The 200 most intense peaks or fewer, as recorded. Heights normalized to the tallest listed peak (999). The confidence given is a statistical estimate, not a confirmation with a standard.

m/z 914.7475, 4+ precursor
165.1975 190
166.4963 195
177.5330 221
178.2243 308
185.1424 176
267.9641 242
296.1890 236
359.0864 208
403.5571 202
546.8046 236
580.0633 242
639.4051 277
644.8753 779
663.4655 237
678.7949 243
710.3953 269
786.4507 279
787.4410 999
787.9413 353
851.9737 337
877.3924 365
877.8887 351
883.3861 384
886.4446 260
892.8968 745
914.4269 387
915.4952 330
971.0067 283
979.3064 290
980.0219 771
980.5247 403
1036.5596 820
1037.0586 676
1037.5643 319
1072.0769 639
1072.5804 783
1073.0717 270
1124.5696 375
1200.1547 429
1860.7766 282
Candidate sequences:
#1 YLPIWIGQSEAAAIALEQQGVEPARPLTHDLIR, 0.60
#2 another sequence or form, 0.40
Assigned peaks: y11^2 at 644.8753, b6 at 786.4507, y14^2 at 787.4410, y14^2+i at 787.9413, y17-H2O^2 at 971.0067, y17^2 at 980.0219, y17^2+i at 980.5247, y18^2 at 1036.5596, y18^2+i at 1037.0586, y18^2+2i at 1037.5643, y19^2 at 1072.0769, y19^2+i at 1072.5804

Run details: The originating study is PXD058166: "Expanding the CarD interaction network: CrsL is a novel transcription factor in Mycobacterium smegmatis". Sampled organism(s): Mycolicibacterium smegmatis. Proteins were proteolysed with trypsin. The instrument in this experiment was Orbitrap Fusion Lumos; ions were fragmented by HCD.